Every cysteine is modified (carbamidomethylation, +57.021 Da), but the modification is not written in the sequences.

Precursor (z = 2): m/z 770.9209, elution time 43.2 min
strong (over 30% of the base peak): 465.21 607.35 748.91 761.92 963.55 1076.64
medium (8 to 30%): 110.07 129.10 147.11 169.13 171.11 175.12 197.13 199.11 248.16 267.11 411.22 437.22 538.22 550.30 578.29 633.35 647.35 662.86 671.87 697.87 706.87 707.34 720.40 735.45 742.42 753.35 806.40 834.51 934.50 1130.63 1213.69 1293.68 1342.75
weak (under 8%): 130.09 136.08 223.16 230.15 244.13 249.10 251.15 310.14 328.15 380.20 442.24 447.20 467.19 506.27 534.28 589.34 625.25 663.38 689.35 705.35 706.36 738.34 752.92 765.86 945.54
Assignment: TPEHIEVKPVYTK
Confidence in the match: near certain
Close rivals: none in contention
Formula: C71H113N17O21 | Theoretical neutral mass: 1539.8297 Da | Precursor error: -1.6 ppm | Backbone bonds with an ion: 11 of 12
Identified fragments: 147.11 y1 | 248.16 y2 | 411.22 y3 | 607.35 y5 | 735.45 y6 | 834.51 y7 | 963.55 y8 | 1076.64 y9 | 1213.69 y10 | 1342.75 y11 | 671.87 y11^2 | 720.40 y12^2 | 199.11 b2 | 328.15 b3 | 465.21 b4 | 578.29 b5 | 707.34 b6 | 806.40 b7 | 934.50 b8 | 1130.63 b10 | 1293.68 b11 | 647.35 b11^2 | 697.87 b12^2 | 129.10 y1-H2O | 130.09 y1-NH3 | 230.15 y2-H2O | 589.34 y5-H2O | 945.54 y8-H2O | 662.86 y11-H2O^2 | 310.14 b3-H2O | 447.20 b4-H2O | 171.11 a2 | 437.22 a4 | 550.30 a5 | 761.92 precursor-H2O^2 | 169.13 internal-PV-CO | 197.13 internal-PV | 223.16 internal-HI-CO | 249.10 internal-EH-H2O | 251.15 internal-HI | 267.11 internal-EH | 380.20 internal-EHI | 705.35 internal-PEHIEV | 110.07 immonium H | 136.08 immonium Y

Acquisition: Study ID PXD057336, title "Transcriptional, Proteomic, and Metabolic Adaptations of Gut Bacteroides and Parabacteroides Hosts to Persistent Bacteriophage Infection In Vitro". The enzyme used for digestion was trypsin. Note that the data were acquired on Orbitrap Exploris 480 with HCD fragmentation.